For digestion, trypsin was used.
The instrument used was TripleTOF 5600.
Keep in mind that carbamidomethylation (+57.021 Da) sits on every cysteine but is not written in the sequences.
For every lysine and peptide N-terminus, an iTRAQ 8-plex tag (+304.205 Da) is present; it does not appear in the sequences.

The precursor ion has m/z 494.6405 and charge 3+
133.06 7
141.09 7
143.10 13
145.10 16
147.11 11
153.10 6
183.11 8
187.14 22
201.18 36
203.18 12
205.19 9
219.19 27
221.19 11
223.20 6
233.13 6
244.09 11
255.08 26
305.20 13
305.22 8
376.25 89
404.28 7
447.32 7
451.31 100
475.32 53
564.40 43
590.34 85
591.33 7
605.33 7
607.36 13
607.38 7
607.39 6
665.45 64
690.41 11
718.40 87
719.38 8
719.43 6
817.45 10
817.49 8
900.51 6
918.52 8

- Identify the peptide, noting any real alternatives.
  AVDQVTLK (very high, 99%)

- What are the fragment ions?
  451.31 [y1], 564.40 [y2], 665.45 [y3], 376.25 [b1], 475.32 [b2], 590.34 [b3], 718.40 [b4], 918.52 [b6], 900.51 [b6-H2O], 447.32 [a2], 690.41 [a4], 244.09 [int(DQ)]

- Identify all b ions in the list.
  b1, b2, b3, b4 and b6.